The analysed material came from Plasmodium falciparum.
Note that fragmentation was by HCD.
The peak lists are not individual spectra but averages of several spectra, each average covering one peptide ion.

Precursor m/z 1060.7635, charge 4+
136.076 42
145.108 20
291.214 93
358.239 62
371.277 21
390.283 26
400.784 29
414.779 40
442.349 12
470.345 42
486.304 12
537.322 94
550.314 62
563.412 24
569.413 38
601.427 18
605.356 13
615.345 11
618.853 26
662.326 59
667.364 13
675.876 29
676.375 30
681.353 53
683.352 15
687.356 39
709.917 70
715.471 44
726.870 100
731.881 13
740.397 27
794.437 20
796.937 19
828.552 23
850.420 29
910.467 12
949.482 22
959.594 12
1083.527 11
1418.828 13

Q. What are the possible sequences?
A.
* [iTRAQ4plex]-K[iTRAQ4plex]LANLMNYNELINNDDEHEQEQNVSSDIMC[Carbamidomethyl]VK[iTRAQ4plex] 99%

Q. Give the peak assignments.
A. 537.32 b(7) 2+ | 291.21 y(1) | 550.31 y(3) | 358.24 b(4) 2+ | 681.35 y(4) | 715.47 b(4) | 136.08 immonium Y | 414.78 b(5) 2+ | 676.38 b(9) 2+ isotope | 675.88 b(9) 2+ | 740.40 b(10) 2+ | 390.28 y(2) | 618.85 b(8) 2+ | 828.55 b(5) | 145.11 cleaved tag | 794.44 y(5) | 796.94 b(11) 2+ | 601.43 b(3) | 667.36 b(9)-NH3 2+ | 731.88 b(10)-NH3 2+ | 959.59 b(6) | 1083.53 y(8)